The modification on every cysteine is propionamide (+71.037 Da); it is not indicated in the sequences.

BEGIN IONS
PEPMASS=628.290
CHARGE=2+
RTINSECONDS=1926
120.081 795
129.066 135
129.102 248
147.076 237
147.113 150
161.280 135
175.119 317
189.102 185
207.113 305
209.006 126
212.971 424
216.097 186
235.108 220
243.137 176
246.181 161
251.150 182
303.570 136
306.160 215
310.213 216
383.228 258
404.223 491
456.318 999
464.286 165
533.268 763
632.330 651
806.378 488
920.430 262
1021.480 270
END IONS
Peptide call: FSTNCVEGTAR (confidence 99%)
PTMs: only the fixed ones
Molecular formula: C51H82N16O19S
Calculated mass: 1254.5663 Da
Share of listed intensity explained: 53%
Backbone bonds with an ion: 7 of 10
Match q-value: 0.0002
Measured neutral mass: 1254.565 Da
Termini: one end was not made by the enzyme
What each peak is:
imm. F: 120.081
y1: 175.119
a2: 207.113
internal TN: 216.097
b2: 235.108
y4: 404.223
y5: 533.268
y6: 632.330
y7: 806.378
y8: 920.430
y9: 1021.480

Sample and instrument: The material is from Bos taurus. Recorded for this sample: strain: German Holstein; material: kidney cortex and medulla; medium: total mixed ration, 15% crude protein. The peptides come from proteins digested with trypsin. Measurements were performed with Q Exactive HF as the instrument.